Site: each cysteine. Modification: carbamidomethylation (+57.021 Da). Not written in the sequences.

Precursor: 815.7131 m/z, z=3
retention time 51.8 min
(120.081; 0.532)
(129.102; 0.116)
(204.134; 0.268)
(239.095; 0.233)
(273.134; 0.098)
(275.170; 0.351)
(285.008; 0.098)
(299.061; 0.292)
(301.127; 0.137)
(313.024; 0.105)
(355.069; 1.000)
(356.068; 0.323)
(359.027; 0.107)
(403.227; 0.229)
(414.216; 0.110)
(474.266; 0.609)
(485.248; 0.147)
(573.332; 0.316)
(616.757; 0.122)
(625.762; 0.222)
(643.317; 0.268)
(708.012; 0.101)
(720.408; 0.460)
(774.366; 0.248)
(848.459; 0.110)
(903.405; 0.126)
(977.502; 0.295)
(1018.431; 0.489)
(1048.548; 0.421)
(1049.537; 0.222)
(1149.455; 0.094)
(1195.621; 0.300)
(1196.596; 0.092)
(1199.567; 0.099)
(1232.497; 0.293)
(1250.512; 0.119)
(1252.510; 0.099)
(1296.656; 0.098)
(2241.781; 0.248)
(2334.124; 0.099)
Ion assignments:
- y2, 204.134
- y3, 275.170
- y4, 403.227
- y5, 474.266
- y6, 573.332
- y7, 720.408
- y8, 848.459
- y9, 977.502
- y10, 1048.548
- y11, 1195.621
- y12, 1296.656
- b2, 301.127
- b3, 414.216
- b4, 485.248
- b6, 643.317
- b7, 774.366
- b8, 903.405
- b9, 1018.431
- b10, 1149.455
- b11, 1250.512
- b11++, 625.762
- y1-H2O, 129.102
- b11-H2O, 1232.497
- b11-H2O++, 616.757
- a2, 273.134
- immonium F, 120.081
Hits:
1. HYIAGTMEDMTFAEQFVAQAGK (confidence 0.99)
Modifications: none
Mass error: +1.4 ppm
Explained intensity: 68%
Cleavages seen: 18 of 21
Protein match: 11-beta-hydroxysteroid dehydrogenase 1 (HSD11B1, P28845)
Protein's organism: Homo sapiens

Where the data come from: The sample under study is from Homo sapiens. The spectra were recorded with HCD fragmentation.